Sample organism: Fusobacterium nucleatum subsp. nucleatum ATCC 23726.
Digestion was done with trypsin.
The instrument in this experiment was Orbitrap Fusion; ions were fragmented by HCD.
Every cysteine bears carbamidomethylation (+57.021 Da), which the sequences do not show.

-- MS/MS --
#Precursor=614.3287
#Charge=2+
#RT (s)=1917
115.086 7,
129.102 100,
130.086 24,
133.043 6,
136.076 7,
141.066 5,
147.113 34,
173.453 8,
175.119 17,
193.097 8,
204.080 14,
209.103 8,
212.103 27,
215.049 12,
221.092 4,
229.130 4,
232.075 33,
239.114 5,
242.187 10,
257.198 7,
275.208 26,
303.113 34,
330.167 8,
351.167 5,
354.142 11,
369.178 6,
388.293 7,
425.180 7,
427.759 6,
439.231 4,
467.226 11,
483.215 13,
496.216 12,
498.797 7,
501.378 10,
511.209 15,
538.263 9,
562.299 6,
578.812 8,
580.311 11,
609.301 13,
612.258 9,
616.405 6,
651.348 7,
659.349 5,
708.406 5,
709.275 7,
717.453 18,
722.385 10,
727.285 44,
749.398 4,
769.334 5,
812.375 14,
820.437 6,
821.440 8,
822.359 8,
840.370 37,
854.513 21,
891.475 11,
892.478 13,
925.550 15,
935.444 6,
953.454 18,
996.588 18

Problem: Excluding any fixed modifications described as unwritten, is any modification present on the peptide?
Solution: No, none to report.

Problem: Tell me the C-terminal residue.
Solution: Lysine, K.

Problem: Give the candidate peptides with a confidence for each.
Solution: ACAAHTDILKK (high)

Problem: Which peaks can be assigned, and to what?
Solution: y1-H2O 129.10; y1-NH3 130.09; imm C(cam) 133.04; y1 147.11; a2 204.08; internal-AH 209.10; b2 232.08; internal-HT 239.11; internal-LK 242.19; y2-H2O 257.20; y2 275.21; b3 303.11; internal-TDI 330.17; internal-HTD 354.14; y3 388.29; internal-AHTD 425.18; y7++ 427.76; internal-HTDI 467.23; a5 483.22; y9++ 498.80; y4 501.38; b5 511.21; y10++ 578.81; b6 612.26; y5 616.41; b7-H2O 709.28; y6 717.45; b7 727.29; a8 812.38; b8-H2O 822.36; b8 840.37; y7 854.51; y8 925.55; b9-H2O 935.44; b9 953.45; y9 996.59

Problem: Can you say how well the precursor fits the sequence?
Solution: Against the calculated m/z of 614.3293, the error is -1.1 ppm.